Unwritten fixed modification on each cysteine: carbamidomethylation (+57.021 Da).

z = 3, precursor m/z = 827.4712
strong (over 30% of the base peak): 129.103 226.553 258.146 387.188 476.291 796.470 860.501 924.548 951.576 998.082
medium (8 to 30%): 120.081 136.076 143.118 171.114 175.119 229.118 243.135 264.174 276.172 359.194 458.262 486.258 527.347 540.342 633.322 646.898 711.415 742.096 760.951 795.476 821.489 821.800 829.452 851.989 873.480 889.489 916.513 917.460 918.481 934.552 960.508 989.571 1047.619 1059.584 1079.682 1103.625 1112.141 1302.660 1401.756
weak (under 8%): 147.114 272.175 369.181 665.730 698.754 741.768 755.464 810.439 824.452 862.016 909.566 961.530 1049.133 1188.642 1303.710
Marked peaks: 175.119: y1; 272.175: y2; 527.347: y4; 264.174: y4++; 755.464: y6; 951.576: y8; 476.291: y8++; 1079.682: y9; 540.342: y9++; 646.898: y11++; 711.415: y12++; 760.951: y13++; 796.470: y14++; 860.501: y15++; 924.548: y16++; 998.082: y17++; 1047.619: y18++; 1112.141: y19++; 258.146: b3; 387.188: b4; 486.258: b5; 633.322: b6; 889.489: b8; 960.508: b9; 1059.584: b10; 1188.642: b11; 1302.660: b12; 1401.756: b13; 934.552: y8-NH3; 851.989: y15-NH3++; 989.571: y17-NH3++; 1103.625: y19-NH3++; 369.181: b4-H2O; 359.194: a4; 458.262: a5; 821.800: precursor-NH3+++; 143.118: internal GI-CO; 171.114: internal GI; 229.118: internal EV; 243.135: internal IE; 276.172: internal FK; 120.081: imm F
Peptide call: SGIEVFKQAVENVKPVVEVRPR (99%)
PTMs: none; Formula: C111H186N32O32; Calculated monoisotopic mass: 2479.3911 Da; Intensity explained: 74%; Bond coverage: 16 of 21; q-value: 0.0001; Protein match: Small ribosomal subunit protein uS7 (rpsG, H9UDA1); Position in protein: 56-77; Taxon: Fervidobacterium pennivorans; Observed mass: 2479.392 Da; Order taken from the database: S1-I3, P15-V16, V17-E18, V19-R20

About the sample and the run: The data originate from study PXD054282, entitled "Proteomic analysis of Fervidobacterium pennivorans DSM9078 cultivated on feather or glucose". The sample comes from Fervidobacterium pennivorans DSM 9078. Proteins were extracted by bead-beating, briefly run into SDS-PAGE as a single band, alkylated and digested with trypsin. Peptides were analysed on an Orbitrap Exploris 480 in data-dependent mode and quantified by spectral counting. Recorded for this sample: strain: DSM 9078; genome: CP003260. Digestion: trypsin. Measured on Orbitrap Exploris 480.